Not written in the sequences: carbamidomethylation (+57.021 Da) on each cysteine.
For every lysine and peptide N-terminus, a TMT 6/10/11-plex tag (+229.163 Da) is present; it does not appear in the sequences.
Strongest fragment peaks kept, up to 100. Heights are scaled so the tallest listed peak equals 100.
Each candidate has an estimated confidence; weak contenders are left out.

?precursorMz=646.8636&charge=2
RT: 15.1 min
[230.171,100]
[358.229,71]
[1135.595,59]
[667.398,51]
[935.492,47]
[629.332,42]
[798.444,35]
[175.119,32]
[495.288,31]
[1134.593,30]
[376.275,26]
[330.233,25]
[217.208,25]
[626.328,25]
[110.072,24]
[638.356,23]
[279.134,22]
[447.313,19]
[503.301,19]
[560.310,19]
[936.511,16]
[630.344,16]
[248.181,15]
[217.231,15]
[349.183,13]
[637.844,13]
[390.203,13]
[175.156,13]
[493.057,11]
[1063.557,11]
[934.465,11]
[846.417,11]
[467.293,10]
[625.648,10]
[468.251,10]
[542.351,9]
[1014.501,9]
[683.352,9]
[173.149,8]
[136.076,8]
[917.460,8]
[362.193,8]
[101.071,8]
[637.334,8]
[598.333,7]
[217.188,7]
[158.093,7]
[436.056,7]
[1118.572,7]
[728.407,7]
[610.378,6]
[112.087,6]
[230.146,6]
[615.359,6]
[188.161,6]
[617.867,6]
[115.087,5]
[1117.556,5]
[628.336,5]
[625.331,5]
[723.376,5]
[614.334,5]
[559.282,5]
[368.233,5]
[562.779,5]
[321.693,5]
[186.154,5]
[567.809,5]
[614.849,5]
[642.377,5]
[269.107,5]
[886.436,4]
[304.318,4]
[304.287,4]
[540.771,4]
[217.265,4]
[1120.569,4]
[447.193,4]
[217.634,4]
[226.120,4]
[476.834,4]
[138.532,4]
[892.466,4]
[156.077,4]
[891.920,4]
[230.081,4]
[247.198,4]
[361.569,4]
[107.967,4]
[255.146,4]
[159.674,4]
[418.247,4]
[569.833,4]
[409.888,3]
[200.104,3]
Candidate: QHMGYAK
Match probability: 99%
Could also be: none
Modifications: only the fixed ones | Elemental formula: C52[13C]8H95N13[15N]2O14S | Theoretical neutral mass: 1291.7113 Da | Precursor error: +1.1 ppm | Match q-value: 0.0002 | Neutral mass: 1291.713 Da
Ion assignments:
376.275 y1
447.313 y2
610.378 y3
667.398 y4
798.444 y5
935.492 y6
468.251 y6++
358.229 b1
495.288 b2
626.328 b3
683.352 b4
846.417 b5
917.460 b6
330.233 a1
467.293 a2
598.333 a3
638.356 p-NH3++
101.071 imm. Q
110.072 imm. H
136.076 imm. Y
230.171 whole tag

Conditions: Species of origin: Rattus norvegicus. Experimental condition: material: adenohypophysis; multiplexed conditions: negative control and GnRH (gonadorelin) treated. The peptides result from digestion with trypsin. Recorded with HCD fragmentation (instrument: Q Exactive HF).